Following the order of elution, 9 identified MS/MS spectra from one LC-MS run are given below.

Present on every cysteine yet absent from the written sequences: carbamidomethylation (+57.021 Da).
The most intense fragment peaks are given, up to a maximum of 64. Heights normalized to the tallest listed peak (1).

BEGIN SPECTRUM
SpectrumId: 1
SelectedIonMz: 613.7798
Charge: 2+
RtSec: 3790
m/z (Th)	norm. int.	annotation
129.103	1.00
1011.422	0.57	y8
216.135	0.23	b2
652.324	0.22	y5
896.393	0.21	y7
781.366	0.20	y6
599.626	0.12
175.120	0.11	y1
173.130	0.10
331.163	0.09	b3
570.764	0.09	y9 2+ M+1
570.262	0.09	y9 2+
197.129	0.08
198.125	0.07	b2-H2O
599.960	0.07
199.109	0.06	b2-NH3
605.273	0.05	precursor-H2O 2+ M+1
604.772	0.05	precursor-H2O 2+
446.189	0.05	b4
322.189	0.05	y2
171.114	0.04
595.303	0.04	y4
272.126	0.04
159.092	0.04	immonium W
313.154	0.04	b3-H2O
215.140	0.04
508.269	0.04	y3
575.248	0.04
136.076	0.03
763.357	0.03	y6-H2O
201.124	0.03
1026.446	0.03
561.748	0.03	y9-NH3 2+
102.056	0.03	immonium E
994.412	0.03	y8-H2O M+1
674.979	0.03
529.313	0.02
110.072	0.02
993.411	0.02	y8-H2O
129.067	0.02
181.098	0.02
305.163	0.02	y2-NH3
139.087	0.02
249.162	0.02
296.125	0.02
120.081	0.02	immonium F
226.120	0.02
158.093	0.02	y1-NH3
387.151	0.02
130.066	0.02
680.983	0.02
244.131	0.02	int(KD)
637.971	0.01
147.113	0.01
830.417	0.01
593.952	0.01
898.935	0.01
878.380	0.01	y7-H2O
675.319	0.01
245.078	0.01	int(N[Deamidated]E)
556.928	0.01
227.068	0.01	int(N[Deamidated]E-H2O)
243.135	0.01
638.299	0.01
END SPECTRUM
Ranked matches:
1) SKDN[Deamidated]EGSWFR 0.99
Modified residues: deamidation on N4; Molecular formula: C53H75N15O19; Monoisotopic mass: 1225.5364 Da; Explained intensity: 56%; Source protein: Protein NipSnap homolog 1 (NIPSNAP1, Q9BPW8); Residues: 36-45

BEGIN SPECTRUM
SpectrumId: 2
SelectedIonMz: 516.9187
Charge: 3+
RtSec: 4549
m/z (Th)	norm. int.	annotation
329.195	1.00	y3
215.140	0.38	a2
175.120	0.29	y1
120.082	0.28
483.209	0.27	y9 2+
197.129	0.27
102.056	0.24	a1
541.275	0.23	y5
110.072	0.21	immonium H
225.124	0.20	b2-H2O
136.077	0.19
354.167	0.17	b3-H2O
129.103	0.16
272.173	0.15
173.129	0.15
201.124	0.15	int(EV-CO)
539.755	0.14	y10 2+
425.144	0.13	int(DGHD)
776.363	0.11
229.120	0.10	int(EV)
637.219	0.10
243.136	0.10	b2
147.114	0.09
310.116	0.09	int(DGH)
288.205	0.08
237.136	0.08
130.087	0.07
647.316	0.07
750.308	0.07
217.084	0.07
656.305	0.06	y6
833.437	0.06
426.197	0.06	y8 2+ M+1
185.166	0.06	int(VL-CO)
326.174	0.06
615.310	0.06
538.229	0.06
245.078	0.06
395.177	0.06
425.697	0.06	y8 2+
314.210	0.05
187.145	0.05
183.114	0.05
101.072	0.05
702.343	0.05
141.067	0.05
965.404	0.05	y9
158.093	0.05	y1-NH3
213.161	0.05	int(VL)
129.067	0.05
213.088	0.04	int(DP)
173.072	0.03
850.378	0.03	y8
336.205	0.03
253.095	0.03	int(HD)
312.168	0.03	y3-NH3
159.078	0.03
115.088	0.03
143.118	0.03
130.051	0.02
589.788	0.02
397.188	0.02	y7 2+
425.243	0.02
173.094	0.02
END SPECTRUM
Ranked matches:
1) ELEVLDGHDPDPGR 0.99
Modified residues: none; Molecular formula: C65H101N19O25; Monoisotopic mass: 1547.7216 Da; Explained intensity: 59%

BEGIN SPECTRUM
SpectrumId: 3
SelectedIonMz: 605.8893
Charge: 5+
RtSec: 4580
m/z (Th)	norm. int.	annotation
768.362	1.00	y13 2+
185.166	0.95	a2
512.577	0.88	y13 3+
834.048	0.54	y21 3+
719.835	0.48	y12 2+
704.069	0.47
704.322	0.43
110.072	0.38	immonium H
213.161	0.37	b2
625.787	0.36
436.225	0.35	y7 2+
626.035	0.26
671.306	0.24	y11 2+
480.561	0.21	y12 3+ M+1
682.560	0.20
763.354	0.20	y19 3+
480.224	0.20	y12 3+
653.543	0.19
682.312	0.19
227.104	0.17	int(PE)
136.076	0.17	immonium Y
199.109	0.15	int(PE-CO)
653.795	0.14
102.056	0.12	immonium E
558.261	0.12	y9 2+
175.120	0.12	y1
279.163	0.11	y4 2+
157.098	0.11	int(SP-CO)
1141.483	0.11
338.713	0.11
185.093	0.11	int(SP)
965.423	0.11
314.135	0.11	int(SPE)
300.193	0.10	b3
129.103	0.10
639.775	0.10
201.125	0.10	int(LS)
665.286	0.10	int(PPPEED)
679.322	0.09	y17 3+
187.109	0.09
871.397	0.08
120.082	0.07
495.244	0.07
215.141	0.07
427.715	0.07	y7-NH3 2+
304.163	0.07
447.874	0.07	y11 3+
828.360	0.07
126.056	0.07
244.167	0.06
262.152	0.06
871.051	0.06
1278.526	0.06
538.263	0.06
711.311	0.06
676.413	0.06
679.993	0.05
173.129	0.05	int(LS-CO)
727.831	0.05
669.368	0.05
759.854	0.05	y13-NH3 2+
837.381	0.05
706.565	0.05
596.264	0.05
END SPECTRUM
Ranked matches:
1) VLSPEPDHDSLYHPPPEEDQGEERPR 0.90
Modified residues: none; Molecular formula: C130H193N37O47; Monoisotopic mass: 3024.3850 Da; Explained intensity: 65%; Source protein: Proline-rich acidic protein 1 (PRAP1, Q96NZ9); Residues: 102-127

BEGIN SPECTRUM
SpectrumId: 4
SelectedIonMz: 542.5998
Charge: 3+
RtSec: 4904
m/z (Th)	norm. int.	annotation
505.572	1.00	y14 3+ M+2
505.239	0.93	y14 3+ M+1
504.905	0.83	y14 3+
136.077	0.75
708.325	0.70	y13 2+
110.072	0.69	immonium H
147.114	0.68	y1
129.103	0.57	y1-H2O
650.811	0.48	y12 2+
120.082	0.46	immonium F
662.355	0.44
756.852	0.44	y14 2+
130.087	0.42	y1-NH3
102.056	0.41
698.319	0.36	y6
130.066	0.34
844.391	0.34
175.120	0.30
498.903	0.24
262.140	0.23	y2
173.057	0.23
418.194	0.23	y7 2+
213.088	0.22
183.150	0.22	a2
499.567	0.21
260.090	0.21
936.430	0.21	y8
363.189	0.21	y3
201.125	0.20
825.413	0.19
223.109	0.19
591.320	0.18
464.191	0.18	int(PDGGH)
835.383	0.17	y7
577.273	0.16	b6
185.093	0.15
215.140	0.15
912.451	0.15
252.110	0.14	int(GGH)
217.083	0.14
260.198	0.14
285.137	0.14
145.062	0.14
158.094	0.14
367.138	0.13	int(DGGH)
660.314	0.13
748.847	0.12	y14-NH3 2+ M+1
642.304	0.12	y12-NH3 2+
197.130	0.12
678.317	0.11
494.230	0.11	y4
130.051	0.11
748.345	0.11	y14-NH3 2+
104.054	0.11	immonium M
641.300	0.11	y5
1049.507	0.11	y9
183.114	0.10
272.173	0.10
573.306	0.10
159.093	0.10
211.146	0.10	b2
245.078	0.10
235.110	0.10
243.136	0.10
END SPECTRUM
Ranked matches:
1) LPDGGHLTHGFMTDK 0.99
Modified residues: none; Molecular formula: C71H108N20O22S; Monoisotopic mass: 1624.7668 Da; Explained intensity: 60%; Source protein: Serine hydroxymethyltransferase, cytosolic (SHMT1, P34896); Residues: 143-157

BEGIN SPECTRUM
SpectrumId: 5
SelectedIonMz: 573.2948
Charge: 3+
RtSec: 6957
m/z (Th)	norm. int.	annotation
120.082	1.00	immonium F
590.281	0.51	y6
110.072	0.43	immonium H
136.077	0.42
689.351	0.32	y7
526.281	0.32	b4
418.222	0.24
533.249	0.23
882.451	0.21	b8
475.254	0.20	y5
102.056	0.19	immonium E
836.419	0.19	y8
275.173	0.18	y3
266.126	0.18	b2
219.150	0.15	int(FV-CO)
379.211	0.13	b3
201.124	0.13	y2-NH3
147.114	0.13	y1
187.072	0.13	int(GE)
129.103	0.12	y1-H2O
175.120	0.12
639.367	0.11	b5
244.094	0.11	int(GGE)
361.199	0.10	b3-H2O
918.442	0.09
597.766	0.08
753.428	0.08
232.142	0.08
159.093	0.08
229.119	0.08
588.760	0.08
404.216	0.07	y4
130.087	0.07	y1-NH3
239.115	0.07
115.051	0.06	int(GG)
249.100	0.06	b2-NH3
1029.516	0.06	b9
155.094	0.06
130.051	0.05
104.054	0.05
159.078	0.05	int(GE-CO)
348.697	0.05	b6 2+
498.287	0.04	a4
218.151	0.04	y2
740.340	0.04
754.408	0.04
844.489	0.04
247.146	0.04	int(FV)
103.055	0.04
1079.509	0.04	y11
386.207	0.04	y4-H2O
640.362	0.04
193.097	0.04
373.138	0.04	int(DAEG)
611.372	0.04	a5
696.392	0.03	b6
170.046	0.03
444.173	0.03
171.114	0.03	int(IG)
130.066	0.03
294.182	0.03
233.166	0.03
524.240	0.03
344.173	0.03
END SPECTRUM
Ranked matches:
1) HQLFIGGEFVDAEGAK 0.99
Modified residues: none; Molecular formula: C78H116N20O24; Monoisotopic mass: 1716.8471 Da; Explained intensity: 71%; Source protein: Cytosolic 10-formyltetrahydrofolate dehydrogenase (ALDH1L1, O75891); Residues: 422-437

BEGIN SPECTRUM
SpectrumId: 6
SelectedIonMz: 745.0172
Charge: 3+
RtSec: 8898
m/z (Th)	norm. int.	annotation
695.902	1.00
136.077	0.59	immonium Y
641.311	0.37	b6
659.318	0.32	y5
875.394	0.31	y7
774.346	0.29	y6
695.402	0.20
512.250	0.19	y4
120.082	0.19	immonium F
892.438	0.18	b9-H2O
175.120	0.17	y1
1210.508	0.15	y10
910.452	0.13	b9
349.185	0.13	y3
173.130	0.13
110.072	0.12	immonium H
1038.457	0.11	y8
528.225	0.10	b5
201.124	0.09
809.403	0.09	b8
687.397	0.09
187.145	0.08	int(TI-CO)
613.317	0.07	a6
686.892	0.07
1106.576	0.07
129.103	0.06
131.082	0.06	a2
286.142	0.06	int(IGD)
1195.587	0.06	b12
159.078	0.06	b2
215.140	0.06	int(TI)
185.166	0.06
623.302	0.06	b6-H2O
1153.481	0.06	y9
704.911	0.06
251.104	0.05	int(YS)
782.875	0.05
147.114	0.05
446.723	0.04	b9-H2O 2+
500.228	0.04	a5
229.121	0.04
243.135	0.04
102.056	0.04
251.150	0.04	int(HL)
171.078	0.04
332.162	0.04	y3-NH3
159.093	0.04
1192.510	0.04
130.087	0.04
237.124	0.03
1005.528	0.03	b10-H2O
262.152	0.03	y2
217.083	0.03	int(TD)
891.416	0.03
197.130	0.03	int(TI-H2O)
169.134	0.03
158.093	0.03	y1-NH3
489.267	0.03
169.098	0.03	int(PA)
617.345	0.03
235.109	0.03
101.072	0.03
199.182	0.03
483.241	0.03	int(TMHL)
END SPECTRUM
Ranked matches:
1) SATMHLPATIGDYTDFYSSR 0.99
Modified residues: none; Molecular formula: C98H145N25O33S; Monoisotopic mass: 2232.0157 Da; Explained intensity: 64%; Source protein: Fumarylacetoacetase (FAH, P16930); Residues: 112-131

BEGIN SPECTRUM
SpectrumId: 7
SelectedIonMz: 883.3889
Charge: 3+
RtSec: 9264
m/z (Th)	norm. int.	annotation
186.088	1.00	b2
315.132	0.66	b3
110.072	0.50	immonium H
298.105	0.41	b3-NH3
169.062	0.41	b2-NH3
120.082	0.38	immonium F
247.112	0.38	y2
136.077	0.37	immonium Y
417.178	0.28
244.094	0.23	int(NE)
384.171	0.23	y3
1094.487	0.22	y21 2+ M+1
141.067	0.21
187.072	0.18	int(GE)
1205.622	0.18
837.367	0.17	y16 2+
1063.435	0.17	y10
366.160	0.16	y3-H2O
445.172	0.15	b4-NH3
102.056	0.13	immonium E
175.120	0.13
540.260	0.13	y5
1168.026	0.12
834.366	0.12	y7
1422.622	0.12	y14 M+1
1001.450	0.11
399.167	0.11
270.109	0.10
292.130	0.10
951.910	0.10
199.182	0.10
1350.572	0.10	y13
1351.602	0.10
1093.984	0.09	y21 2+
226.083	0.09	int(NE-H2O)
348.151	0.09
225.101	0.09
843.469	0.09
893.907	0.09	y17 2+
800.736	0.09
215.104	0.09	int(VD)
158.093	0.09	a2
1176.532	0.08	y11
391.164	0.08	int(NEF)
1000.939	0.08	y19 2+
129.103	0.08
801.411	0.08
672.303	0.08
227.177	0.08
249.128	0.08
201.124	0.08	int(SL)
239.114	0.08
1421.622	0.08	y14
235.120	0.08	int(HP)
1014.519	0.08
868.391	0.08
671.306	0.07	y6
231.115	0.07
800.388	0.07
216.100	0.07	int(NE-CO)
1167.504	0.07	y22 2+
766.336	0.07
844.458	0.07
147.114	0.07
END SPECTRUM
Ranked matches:
1) ANEFGEVDLN[Deamidated]HASSLGGDYMGVHPM 0.99
Modified residues: deamidation on N10; Molecular formula: C113H166N30O40S2; Monoisotopic mass: 2647.1319 Da; Explained intensity: 71%; Source protein: Bile acid-CoA:amino acid N-acyltransferase (BAAT, Q14032); Residues: 52-76

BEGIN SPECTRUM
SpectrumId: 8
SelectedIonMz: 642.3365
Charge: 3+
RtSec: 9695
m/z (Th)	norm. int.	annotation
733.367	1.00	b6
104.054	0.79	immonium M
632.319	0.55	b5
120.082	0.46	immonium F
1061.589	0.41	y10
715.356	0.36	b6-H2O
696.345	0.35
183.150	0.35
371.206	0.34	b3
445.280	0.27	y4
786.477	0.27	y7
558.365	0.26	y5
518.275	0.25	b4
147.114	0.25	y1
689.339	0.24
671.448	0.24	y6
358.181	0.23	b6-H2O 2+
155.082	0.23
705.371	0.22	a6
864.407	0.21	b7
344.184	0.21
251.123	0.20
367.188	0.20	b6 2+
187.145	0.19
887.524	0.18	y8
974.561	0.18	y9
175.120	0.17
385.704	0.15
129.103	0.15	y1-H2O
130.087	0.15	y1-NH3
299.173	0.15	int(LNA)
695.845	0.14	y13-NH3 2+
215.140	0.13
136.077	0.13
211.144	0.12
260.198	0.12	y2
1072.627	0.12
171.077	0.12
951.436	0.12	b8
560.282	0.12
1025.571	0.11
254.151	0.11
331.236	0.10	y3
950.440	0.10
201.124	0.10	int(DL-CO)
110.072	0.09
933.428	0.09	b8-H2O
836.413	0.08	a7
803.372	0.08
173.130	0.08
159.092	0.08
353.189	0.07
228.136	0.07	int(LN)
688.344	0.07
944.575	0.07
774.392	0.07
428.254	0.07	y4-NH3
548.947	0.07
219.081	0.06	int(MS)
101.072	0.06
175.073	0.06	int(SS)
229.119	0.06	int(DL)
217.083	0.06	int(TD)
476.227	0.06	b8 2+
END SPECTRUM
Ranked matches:
1) RVDFNTMSSTDLLNALK 0.99
Modified residues: none; Molecular formula: C82H137N23O28S; Monoisotopic mass: 1923.9724 Da; Explained intensity: 68%

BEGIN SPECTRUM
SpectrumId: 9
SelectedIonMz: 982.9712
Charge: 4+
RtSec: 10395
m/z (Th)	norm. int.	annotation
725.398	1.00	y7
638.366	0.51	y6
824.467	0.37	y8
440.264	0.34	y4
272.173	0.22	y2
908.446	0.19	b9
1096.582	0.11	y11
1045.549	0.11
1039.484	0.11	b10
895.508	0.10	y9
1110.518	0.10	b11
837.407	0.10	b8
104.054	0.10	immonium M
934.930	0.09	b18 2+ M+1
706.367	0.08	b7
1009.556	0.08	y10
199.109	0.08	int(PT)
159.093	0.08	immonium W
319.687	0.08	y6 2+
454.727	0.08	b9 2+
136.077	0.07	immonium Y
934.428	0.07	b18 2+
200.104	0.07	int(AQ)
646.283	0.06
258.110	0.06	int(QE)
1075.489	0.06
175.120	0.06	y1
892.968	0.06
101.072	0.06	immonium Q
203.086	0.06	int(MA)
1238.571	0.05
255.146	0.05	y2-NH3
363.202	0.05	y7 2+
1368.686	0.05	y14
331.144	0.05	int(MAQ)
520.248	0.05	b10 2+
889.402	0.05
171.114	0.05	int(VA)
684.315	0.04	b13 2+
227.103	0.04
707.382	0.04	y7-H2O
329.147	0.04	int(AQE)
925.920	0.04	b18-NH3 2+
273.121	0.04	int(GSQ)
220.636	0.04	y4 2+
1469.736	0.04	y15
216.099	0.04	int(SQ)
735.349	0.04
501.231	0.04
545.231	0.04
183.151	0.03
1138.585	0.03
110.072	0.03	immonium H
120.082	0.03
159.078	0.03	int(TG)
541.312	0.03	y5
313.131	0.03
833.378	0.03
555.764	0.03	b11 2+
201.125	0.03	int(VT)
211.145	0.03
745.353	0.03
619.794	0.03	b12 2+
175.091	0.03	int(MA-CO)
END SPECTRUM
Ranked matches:
1) GVAHNNLMAMAQETGDNLYWGSVTGSQSNAVSPTPAPR 0.99
Modified residues: none; Molecular formula: C166H258N50O57S2; Monoisotopic mass: 3927.8268 Da; Explained intensity: 87%

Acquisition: Taxon: Homo sapiens. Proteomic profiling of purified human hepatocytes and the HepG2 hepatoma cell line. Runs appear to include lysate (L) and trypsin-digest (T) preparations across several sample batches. Experimental condition: method: Q Exactive, LC-MS/MS. The experiment used HCD for fragmentation.